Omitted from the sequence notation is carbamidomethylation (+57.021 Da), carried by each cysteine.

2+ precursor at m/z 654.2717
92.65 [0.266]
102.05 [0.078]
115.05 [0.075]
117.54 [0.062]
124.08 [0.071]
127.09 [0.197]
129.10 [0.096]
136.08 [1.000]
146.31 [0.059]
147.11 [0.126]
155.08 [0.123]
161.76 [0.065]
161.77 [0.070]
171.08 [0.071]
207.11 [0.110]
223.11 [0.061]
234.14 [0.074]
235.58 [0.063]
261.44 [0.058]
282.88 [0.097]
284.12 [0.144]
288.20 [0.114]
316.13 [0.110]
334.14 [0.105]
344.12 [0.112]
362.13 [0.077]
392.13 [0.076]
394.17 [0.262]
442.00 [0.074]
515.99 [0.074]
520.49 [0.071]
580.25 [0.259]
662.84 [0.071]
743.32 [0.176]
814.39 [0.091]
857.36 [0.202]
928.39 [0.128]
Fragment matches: {"147.11": "y(1) +K", "234.14": "y(2) +S", "394.17": "y(3) +C", "580.25": "y(4) +W", "743.32": "y(5) +Y", "857.36": "y(6) +N", "928.39": "y(7) +A", "129.10": "y(1)-H2O", "362.13": "b(3)-H2O", "102.05": "a(1)", "136.08": "Imm-Y"}
Interpretation: ESYANYWCSK [high, 99%]
Calculated mass: 1306.5288 Da
Mass error: +0.0 ppm
Cleavages seen: 7 of 9
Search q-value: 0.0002
Neutral mass: 1306.529 Da

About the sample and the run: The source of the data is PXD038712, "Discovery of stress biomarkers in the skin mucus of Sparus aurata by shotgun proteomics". The sample was obtained from Sparus aurata. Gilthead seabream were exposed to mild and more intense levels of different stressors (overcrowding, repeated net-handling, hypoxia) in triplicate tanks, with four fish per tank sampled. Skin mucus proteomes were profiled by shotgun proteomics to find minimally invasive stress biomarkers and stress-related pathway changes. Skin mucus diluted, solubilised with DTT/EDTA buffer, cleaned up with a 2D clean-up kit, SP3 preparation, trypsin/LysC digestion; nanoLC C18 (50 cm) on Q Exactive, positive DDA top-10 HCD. Conditions of this sample: material: skin mucus; treatment: hypoxia. The digestion used trypsin. Data were collected on Q Exactive.